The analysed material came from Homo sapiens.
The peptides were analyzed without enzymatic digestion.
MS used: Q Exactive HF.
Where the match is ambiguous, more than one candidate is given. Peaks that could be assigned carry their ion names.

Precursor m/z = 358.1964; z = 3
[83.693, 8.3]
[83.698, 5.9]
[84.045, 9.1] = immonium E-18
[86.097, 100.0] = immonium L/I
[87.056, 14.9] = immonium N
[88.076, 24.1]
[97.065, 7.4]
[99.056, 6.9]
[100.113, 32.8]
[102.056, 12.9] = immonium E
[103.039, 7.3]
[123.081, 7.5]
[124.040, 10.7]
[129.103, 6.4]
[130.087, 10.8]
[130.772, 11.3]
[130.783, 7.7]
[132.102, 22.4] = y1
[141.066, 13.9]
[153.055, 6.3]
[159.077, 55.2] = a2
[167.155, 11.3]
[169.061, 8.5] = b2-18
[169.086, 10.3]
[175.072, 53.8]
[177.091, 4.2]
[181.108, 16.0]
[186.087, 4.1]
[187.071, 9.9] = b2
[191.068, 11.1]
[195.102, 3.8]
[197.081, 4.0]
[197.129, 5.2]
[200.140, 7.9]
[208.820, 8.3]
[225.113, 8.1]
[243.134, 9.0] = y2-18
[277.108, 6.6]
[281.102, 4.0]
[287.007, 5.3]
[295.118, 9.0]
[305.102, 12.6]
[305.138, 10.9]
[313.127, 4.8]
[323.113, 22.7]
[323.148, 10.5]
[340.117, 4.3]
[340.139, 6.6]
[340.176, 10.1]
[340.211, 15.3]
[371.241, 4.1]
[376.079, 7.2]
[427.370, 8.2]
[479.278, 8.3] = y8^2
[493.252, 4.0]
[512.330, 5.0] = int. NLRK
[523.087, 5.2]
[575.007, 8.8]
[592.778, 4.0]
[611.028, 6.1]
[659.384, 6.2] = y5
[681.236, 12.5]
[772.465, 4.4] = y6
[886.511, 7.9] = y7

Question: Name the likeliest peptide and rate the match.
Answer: DANLRKNEL (confidence 0.99)

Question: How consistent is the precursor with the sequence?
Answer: The theoretical value, m/z 358.1964, yields a relative error of +0.1 ppm.

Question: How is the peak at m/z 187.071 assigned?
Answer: Identity of m/z 187.071: b2 - the first 2 residues (DA), charge 1+.

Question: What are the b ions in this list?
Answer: b2.

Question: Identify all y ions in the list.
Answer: y1, y5, y6, y7 and y8.